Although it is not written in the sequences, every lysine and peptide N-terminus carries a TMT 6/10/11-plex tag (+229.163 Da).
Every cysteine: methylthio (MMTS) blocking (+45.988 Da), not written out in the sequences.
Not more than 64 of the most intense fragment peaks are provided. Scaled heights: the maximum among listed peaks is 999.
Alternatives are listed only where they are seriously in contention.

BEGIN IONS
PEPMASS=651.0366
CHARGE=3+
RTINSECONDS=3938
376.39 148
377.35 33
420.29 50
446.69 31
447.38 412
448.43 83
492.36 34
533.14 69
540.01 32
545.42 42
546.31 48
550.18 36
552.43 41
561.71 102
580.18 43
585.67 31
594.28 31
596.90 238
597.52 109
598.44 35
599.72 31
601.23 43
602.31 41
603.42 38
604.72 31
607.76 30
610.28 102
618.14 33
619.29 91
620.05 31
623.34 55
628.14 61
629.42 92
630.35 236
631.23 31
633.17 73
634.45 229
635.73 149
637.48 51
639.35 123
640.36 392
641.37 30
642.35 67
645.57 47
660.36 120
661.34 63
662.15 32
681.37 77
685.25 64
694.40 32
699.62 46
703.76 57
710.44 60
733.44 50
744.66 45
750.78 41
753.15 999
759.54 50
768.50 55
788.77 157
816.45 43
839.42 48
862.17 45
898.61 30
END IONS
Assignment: DTVTTGLM[Oxidation]GAVNVAK (0.98)
Elemental formula: C78[13C]8H149N19[15N]2O27S | Precursor error: +0.9 ppm | Share of listed intensity explained: 42% | Bond coverage: 6 of 14 | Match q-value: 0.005 | Protein: Perilipin-4 (PLIN4, Q96Q06) | Position in protein: 698-712 | Species: Homo sapiens | Neutral mass: 1950.088 Da
Interpreted peaks:
y1 376.39
y1 isotope 377.35
y2 447.38
y2 isotope 448.43
b3 545.42
b9²⁺ 561.71
b10²⁺ 596.90
y4 660.36
y4 isotope 661.34
b13²⁺ 753.15
y5 759.54
b14²⁺ 788.77

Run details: Sample origin: Homo sapiens. Digested with trypsin. Mass spectrometer Orbitrap Fusion Lumos, fragmentation CID. The fragment scans are low resolution (about ±0.5 m/z).